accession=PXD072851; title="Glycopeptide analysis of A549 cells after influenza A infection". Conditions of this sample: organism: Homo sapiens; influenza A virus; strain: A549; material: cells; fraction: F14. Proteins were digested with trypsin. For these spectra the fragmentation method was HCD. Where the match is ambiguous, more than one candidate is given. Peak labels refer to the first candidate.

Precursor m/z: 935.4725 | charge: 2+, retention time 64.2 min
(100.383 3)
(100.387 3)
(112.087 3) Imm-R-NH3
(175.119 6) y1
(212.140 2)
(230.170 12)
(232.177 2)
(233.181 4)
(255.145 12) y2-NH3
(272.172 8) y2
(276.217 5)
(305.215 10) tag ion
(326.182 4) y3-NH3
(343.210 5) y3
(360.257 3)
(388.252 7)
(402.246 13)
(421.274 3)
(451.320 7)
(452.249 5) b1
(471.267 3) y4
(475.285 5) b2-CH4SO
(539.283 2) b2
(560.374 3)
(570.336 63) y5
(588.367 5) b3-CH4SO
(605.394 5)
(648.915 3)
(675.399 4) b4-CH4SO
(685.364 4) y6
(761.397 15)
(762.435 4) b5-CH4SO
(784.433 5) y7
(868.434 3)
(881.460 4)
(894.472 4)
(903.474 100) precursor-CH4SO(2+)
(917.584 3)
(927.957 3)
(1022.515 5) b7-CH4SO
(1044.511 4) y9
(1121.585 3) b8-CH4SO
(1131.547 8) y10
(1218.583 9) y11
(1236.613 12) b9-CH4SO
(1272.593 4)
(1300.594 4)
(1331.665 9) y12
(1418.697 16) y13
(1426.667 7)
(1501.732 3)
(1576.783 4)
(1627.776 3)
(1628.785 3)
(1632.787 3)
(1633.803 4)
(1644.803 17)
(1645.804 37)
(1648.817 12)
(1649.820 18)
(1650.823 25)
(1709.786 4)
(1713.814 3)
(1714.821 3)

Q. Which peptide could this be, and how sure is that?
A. [+304.2071]-M[+15.9949]SLSSMEVDVQAPR
Chance of being right: 0.99
Alternatives: nothing close

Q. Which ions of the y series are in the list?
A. y1, y2, y3, y4, y5, y6, y7, y9, y10, y11, y12 and y13.

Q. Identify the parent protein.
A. Protein AHNAK2 (AHNAK2, Q8IVF2, Homo sapiens), residues 794 to 807.